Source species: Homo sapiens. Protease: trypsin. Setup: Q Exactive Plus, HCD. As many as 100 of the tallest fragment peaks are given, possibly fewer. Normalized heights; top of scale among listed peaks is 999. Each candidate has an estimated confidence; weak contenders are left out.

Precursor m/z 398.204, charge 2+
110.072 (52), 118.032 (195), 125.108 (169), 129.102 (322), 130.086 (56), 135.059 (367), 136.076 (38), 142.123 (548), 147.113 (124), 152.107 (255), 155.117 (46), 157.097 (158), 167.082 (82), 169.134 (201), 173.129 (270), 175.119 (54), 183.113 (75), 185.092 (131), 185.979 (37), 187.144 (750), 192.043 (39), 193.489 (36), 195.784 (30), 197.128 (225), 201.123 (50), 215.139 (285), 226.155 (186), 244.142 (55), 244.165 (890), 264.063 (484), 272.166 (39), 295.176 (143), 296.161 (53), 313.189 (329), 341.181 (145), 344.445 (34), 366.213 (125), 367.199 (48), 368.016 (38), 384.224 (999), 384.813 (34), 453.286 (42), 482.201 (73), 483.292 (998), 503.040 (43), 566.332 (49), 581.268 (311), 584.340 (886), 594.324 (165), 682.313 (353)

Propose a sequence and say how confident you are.
* LTVAS[Phospho]PK	0.99

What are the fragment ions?
- y1-H2O, 129.102
- y1-NH3, 130.086
- y1, 147.113
- int TV-CO, 173.129
- int TV-H2O, 183.113
- a2, 187.144
- b2-H2O, 197.128
- int TV, 201.123
- b2, 215.139
- y2-H2O, 226.155
- y2, 244.165
- y3-H3PO4, 313.189
- y4-H3PO4, 384.224
- y4, 482.201
- y5-H3PO4, 483.292
- y5, 581.268
- y6-H3PO4, 584.340
- y6, 682.313

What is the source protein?
Ankyrin repeat domain-containing protein 17 (ANKRD17, O75179), residues 1705 to 1711.

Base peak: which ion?
m/z 384.224 is due to y4-H3PO4, that is, the last 4 residues (ASPK), charge 1+ after loss of phosphoric acid.

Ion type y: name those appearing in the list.
y1, y2, y4, y5 and y6.

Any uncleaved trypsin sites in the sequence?
No site was missed.